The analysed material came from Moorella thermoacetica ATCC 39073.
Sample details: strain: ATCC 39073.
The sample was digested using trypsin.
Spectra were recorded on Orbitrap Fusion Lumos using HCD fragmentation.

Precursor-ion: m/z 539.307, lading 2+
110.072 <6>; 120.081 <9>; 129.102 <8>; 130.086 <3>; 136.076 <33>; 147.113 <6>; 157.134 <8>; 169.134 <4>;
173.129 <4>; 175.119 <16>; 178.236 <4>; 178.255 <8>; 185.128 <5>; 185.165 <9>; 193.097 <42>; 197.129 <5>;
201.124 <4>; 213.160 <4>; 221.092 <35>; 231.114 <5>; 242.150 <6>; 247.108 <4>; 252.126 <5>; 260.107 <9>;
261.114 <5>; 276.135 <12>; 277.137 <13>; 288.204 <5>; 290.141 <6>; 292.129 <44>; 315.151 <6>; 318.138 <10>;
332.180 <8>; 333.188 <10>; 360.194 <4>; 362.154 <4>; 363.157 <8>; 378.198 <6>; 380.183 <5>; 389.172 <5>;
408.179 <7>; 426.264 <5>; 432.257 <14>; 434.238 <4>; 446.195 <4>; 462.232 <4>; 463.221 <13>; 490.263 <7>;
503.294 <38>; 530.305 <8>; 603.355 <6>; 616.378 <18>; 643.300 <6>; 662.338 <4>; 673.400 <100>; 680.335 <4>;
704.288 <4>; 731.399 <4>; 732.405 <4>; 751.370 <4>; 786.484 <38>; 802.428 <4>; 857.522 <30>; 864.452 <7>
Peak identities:
175.119: y1 +R
333.188: y3 +AS
432.257: y4 +V
503.294: y5 +A
616.378: y6 +L
673.400: y7 +G
786.484: y8 +L
857.522: y9 +A
221.092: b2 +GY
292.129: b3 +A
462.232: b5 +LG
193.097: a2
434.238: a5
530.305: parent-H2O++
157.134: internal AL-CO
185.128: internal AL
242.150: internal ALG
136.076: Y immonium
Interpretation: GYALGLAVASR (0.99)
Modified residues: none
Cleavages seen: 8 of 10
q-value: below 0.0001
Order not shown by the fragments: G1-Y2, A9-S10